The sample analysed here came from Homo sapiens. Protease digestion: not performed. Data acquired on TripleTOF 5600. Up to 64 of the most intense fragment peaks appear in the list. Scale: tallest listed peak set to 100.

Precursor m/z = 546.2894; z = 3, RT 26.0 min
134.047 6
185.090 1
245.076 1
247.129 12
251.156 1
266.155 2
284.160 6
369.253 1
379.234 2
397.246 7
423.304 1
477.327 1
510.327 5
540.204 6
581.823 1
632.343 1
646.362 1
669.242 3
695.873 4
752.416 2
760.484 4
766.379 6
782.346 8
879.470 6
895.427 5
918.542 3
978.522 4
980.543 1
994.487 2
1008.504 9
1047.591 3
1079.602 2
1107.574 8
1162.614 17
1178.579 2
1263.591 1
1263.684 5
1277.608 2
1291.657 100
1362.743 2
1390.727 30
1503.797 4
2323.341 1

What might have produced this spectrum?
SPVLIIHGTEDEVID (confident, 99%)

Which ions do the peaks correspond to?
134.047 -> y(1), 185.090 -> b(2), 245.076 -> int(ED), 247.129 -> y(2), 251.156 -> int(IH), 266.155 -> b(3)-H2O, 284.160 -> b(3), 369.253 -> a(4), 379.234 -> b(4)-H2O, 397.246 -> b(4), 423.304 -> int(PVLI), 477.327 -> int(LIIH), 510.327 -> b(5), 581.823 -> b(11)^2, 695.873 -> b(13)^2, 752.416 -> b(14)^2, 760.484 -> b(7), 766.379 -> y(14)-H2O^2, 918.542 -> b(9), 1047.591 -> b(10), 1162.614 -> b(11), 1291.657 -> b(12), 1362.743 -> a(13), 1390.727 -> b(13), 1503.797 -> b(14)

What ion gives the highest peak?
The m/z 1291.657 peak is b(12), meaning the first 12 residues (SPVLIIHGTEDE), charge 1+.